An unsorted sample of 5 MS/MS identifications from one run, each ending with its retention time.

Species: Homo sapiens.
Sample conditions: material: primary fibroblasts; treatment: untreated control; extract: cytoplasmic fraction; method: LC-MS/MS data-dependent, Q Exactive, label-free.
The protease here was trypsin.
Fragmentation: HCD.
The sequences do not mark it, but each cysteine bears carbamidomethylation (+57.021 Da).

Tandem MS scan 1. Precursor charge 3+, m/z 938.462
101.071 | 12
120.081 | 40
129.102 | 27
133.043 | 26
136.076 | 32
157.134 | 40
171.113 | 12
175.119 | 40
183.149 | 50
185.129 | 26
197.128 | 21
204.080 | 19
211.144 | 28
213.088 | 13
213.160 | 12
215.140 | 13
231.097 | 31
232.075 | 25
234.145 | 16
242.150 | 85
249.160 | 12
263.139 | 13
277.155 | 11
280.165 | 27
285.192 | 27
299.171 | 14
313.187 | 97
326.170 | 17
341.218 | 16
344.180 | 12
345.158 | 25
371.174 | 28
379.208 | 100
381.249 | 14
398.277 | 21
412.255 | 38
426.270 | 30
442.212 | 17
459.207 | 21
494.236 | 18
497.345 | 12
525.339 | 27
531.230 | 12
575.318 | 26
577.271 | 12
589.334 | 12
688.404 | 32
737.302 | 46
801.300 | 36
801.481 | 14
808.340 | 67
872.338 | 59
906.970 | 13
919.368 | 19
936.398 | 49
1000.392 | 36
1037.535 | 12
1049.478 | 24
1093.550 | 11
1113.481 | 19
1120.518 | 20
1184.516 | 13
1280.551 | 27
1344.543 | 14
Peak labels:
y(1) +R: 175.119
y(3) +GF: 379.208
y(4) +D: 494.236
y(6) +CM(+15.99): 801.300
y(7) +A: 872.338
y(8) +Q: 1000.392
y(9) +L: 1113.481
y(10) +A: 1184.516
y(11) +C: 1344.543
b(2) +AL: 185.129
b(3) +G: 242.150
b(4) +A: 313.187
b(5) +I: 426.270
b(6) +V: 525.339
b(7) +Y: 688.404
b(8) +I: 801.481
y(5)-CH4SO: 577.271
y(6)-CH4SO: 737.302
y(7)-CH4SO: 808.340
y(8)-CH4SO: 936.398
y(9)-CH4SO: 1049.478
y(10)-CH4SO: 1120.518
y(11)-CH4SO: 1280.551
a(2): 157.134
a(4): 285.192
a(5): 398.277
a(6): 497.345
internal LG: 171.113
internal PI-CO: 183.149
internal IT-H2O: 197.128
internal CA-CO: 204.080
internal PI: 211.144
internal DP: 213.088
internal IV: 213.160
internal IT: 215.140
internal TE: 231.097
internal CA: 232.075
internal YI-CO: 249.160
internal VY: 263.139
internal YI: 277.155
internal IDP: 326.170
internal GAIV: 341.218
internal ITE: 344.180
internal ICA: 345.158
internal PIC: 371.174
internal PICA: 442.212
internal TEID: 459.207
immonium Q: 101.071
immonium F: 120.081
immonium C(cam): 133.043
immonium Y: 136.076
Proposed sequence: ALGAIVYITEIDPICALQACM(+15.99)DGFR [0.99]
Recorded at 235.2 min

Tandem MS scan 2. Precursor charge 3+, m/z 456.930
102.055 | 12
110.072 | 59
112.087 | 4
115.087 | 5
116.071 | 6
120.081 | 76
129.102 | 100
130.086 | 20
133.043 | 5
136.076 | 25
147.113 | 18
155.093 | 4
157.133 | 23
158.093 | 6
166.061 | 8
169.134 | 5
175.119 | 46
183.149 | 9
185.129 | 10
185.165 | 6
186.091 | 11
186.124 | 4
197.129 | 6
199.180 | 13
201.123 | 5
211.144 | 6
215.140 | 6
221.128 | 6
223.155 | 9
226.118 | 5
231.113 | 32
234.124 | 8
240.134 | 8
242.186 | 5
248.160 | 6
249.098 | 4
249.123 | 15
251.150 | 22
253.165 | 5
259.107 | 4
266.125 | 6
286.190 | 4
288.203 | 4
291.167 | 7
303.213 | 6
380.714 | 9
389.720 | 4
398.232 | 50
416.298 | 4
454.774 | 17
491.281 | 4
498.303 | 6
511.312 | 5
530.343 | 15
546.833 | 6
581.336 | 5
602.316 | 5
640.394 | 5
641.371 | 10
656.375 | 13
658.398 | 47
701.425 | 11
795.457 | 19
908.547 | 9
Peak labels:
y(1) +R: 175.119
y(2) +K: 303.213
y(3) +L: 416.298
y(4) +N: 530.343
y(5) +Q: 658.398
y(6) +H: 795.457
y(6)^2: 398.232
y(7) +L: 908.547
y(7)^2: 454.774
y(8)^2 +I: 511.312
y(9)^2 +A: 546.833
y(1)-NH3: 158.093
y(2)-NH3: 286.190
y(5)-NH3: 641.371
y(6)-NH3^2: 389.720
b(2)-H2O: 259.107
a(1): 102.055
a(2): 249.123
internal AI-CO: 157.133
internal AI: 185.129
internal LH-CO: 223.155
internal LK: 242.186
internal LH: 251.150
internal HQ: 266.125
immonium H: 110.072
immonium R-NH3: 112.087
immonium F: 120.081
Proposed sequence: EFAILHQNLKR [0.99]
Recorded at 38.0 min

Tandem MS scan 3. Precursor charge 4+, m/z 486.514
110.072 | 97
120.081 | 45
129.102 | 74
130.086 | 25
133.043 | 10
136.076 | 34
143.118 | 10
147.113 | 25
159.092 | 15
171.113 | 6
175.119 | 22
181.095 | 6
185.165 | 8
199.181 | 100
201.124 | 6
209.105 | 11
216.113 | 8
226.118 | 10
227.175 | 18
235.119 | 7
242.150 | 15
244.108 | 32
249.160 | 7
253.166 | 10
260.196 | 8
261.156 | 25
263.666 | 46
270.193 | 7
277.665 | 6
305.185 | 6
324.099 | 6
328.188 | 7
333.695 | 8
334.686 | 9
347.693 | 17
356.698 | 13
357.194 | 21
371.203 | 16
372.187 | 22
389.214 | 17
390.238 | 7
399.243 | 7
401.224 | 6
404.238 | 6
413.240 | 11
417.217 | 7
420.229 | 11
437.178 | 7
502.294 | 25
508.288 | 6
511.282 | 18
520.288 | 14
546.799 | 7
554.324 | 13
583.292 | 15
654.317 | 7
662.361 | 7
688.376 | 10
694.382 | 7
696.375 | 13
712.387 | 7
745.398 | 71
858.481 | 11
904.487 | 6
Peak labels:
y(1) +K: 147.113
y(2) +L: 260.196
y(3) +C: 420.229
y(4) +Y: 583.292
y(5) +L: 696.375
y(6)^2 +H: 417.217
b(2) +IR: 270.193
b(4) +FH: 554.324
b(4)^2: 277.665
b(5)^2 +T: 328.188
b(6) +G: 712.387
b(6)^2: 356.698
b(7)^2 +L: 413.240
b(9)^2 +VD: 520.288
y(1)-H2O: 129.102
y(1)-NH3: 130.086
b(2)-NH3: 253.166
b(6)-H2O: 694.382
b(6)-H2O^2: 347.693
b(7)-H2O^2: 404.238
b(9)-H2O^2: 511.282
b(10)-H2O^2: 546.799
immonium H: 110.072
immonium F: 120.081
immonium C(cam): 133.043
immonium Y: 136.076
Proposed sequence: IRFHTGLVDAHLYCLK [0.99]
Recorded at 91.6 min

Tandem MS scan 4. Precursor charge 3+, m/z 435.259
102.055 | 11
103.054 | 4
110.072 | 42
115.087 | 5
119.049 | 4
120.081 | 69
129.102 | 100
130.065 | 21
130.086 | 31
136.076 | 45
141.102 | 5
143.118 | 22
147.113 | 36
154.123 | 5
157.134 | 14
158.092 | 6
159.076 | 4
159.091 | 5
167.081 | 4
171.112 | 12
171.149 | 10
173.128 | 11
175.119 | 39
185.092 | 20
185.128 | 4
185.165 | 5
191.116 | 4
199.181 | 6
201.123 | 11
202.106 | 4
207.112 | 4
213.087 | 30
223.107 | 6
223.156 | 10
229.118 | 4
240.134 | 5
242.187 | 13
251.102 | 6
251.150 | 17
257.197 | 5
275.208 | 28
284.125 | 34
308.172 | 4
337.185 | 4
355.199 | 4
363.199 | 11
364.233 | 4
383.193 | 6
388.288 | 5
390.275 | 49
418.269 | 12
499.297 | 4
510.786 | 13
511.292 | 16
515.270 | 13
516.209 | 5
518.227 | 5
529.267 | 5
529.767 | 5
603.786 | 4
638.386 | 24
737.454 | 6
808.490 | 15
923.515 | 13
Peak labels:
y(1) +K: 147.113
y(2) +K: 275.208
y(3) +I: 388.288
y(5) +SY: 638.386
y(6) +V: 737.454
y(7) +A: 808.490
y(8) +D: 923.515
y(9)^2 +P: 510.786
b(2) +LG: 171.112
y(1)-H2O: 129.102
y(1)-NH3: 130.086
y(2)-H2O: 257.197
a(2): 143.118
internal PDA: 284.125
internal GIPD: 383.193
immonium Y: 136.076
y(9)^2 isotope: 511.292
Proposed sequence: LGIPDAVSYIKK [0.99]
Recorded at 106.4 min

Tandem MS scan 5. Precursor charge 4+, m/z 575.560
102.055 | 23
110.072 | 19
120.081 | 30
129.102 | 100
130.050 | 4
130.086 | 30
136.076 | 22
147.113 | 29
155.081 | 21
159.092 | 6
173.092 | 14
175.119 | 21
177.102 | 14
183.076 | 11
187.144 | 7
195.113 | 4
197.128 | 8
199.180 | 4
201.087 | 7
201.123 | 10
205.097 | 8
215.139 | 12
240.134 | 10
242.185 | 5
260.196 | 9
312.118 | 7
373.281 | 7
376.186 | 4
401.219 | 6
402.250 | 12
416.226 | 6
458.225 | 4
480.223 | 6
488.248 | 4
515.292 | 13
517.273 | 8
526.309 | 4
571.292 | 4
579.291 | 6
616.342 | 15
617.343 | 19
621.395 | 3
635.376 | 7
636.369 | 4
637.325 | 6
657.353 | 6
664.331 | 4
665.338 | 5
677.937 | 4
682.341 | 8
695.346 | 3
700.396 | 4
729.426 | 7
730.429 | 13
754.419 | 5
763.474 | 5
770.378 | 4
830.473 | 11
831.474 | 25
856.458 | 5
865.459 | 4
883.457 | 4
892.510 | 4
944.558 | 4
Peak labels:
y(1) +K: 147.113
y(2) +L: 260.196
y(3) +L: 373.281
y(3)^2: 187.144
y(5) +FD: 635.376
y(6) +K: 763.474
y(7) +E: 892.510
y(8)^2 +H: 515.292
y(11)^2 +KEL: 700.396
b(2) +EA: 201.087
b(10)^2: 579.291
y(1)-H2O: 129.102
y(1)-NH3: 130.086
y(2)-H2O: 242.185
y(14)-NH3^2: 856.458
b(2)-H2O: 183.076
b(3)-H2O: 312.118
b(6)-H2O: 682.341
b(12)-H2O^2: 695.346
a(1): 102.055
a(2): 173.092
internal FDL: 376.186
internal KEAE: 458.225
immonium H: 110.072
immonium F: 120.081
Proposed sequence: EAELKEAEKELHEKFDLLK [0.99]
Recorded at 126.4 min